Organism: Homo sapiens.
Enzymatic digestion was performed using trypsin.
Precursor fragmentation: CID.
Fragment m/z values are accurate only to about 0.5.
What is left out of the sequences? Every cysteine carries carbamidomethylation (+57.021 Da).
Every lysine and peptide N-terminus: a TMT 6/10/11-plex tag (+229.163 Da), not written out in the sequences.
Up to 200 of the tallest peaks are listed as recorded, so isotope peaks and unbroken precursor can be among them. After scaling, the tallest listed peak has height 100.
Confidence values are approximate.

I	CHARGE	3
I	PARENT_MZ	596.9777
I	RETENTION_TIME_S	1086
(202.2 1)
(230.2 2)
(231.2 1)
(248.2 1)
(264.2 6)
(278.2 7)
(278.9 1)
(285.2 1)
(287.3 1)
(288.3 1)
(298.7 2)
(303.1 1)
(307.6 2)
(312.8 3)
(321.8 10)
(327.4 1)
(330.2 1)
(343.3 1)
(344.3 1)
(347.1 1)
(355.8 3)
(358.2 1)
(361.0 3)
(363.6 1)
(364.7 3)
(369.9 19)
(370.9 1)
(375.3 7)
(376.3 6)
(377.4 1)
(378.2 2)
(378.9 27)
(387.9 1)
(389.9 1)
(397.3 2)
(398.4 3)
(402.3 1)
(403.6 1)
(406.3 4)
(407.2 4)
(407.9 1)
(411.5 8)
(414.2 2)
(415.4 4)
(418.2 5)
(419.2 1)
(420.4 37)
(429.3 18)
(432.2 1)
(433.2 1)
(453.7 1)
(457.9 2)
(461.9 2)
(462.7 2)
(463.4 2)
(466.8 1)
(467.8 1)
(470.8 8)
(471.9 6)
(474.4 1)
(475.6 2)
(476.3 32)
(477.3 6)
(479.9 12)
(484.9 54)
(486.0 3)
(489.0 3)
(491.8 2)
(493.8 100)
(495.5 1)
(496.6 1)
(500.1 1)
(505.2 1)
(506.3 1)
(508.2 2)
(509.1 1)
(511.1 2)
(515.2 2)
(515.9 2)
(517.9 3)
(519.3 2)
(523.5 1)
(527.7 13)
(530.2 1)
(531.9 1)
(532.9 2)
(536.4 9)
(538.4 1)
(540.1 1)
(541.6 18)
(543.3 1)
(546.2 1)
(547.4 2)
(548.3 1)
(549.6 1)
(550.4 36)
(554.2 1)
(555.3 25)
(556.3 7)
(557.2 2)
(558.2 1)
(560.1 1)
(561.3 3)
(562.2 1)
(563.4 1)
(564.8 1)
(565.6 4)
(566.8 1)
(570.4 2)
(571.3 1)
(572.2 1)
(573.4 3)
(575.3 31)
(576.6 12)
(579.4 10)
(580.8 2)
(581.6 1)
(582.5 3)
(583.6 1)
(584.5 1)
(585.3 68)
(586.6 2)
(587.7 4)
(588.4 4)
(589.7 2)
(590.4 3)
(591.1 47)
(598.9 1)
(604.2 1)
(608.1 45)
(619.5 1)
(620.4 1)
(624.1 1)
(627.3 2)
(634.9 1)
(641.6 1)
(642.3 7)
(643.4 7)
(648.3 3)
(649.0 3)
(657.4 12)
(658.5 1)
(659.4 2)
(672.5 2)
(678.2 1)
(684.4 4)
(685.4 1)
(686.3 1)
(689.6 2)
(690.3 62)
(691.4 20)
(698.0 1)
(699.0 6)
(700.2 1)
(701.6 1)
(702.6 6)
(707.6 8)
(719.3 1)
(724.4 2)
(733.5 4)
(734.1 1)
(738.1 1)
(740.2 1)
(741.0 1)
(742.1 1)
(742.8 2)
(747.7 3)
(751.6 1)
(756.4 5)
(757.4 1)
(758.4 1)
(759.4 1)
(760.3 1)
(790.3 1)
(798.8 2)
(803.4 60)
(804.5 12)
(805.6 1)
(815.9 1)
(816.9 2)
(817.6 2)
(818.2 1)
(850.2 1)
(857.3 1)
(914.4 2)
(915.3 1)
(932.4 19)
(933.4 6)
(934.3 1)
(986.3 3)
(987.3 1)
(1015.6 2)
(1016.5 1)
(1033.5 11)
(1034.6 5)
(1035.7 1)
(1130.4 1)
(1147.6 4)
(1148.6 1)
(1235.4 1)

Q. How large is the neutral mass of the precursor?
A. Take the m/z, subtract 1.00728, multiply what remains by 3, and you get 1787.911 Da.

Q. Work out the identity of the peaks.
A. y3 +SLR = 375.3, y4 +T = 476.3, y5 +V = 575.3, y6 +D = 690.3, y7 +I = 803.4, y8 +E = 932.4, y9 +T = 1033.5, y10 +N = 1147.6, b2 +MG = 418.2, b3 +H = 555.3, b4 +S = 642.3, b4++ = 321.8, b5 +N = 756.4, b5++ = 378.9, b6++ +T = 429.3, b7++ +E = 493.8, b8++ +I = 550.4, b9++ +D = 608.1, b10++ +V = 657.4, b11++ +T = 707.6, b5-H2O++ = 369.9, b7-H2O++ = 484.9, precursor-H2O+++ = 591.1, b2 M+1 = 419.2, y4 M+1 = 477.3, b3 M+1 = 556.3, y6 M+1 = 691.4, b5 M+1 = 757.4, y7 M+1 = 804.5, y8 M+1 = 933.4, y9 M+1 = 1034.6, y10 M+1 = 1148.6

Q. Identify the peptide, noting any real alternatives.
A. MGHSNTEIDVTSLR
Confidence in the match: 99%
Close rivals: none found

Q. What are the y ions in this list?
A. y3, y4, y5, y6, y7, y8, y9 and y10.